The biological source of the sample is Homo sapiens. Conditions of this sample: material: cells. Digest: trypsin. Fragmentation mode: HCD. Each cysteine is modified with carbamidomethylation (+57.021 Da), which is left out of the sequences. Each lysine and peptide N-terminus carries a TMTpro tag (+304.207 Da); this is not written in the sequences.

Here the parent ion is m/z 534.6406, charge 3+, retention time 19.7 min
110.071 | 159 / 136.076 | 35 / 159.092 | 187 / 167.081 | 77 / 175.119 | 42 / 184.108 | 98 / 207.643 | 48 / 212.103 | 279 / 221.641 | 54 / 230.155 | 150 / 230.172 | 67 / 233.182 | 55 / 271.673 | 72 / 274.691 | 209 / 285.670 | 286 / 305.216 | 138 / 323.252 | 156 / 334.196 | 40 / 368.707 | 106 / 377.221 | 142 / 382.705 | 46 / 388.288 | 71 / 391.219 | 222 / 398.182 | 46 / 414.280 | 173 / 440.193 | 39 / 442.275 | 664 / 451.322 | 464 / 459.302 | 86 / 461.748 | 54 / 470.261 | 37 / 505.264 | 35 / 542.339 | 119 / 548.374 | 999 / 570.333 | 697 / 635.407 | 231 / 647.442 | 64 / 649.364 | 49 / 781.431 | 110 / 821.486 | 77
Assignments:
ion	m/z
y1	451.322
y2	548.374
y2++	274.691
y3	635.407
y4	821.486
b1	442.275
b1++	221.641
b2	570.333
b2++	285.670
b3++	334.196
b4	781.431
b4++	391.219
b4-NH3++	382.705
a1	414.280
a2	542.339
PN-CO internal	184.108
PN internal	212.103
PNW internal	398.182
H immonium	110.071
W immonium	159.092
cleaved tag	305.216
Hits:
#1 HQPNWSPK (near certain)
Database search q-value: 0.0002
Protein's organism: Homo sapiens
Residues the ladder does not order: none